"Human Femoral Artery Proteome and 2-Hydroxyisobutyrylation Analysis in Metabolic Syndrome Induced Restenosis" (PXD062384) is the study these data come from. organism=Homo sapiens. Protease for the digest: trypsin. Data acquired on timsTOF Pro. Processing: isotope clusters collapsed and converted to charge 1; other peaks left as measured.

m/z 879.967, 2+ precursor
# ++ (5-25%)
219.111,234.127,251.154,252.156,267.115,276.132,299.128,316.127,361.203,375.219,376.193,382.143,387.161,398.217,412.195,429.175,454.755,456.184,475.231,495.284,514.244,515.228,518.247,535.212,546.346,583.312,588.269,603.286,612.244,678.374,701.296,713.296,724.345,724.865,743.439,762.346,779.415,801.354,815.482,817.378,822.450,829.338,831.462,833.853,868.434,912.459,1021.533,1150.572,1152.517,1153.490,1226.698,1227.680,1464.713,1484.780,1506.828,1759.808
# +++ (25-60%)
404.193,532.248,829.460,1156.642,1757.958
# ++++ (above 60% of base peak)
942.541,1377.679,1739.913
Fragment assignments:
mz,ion
276.132,b2+
316.127,b3-NH3+
387.161,b4-NH3+
404.193,b4+
514.244,b5-H2O+
515.228,b5-NH3+
532.248,b5+
603.286,b6+
678.374,y12++
701.296,b7-NH3+
817.378,b8+
829.460,y7+
912.459,b9-H2O+
942.541,y8+
1156.642,y10+
1227.680,y11+
Assignment: QFGAQAN(deam)VIGPWIQTK (prob. 70%); or something else (prob. 30%)
Precursor neutral mass: 1757.919 Da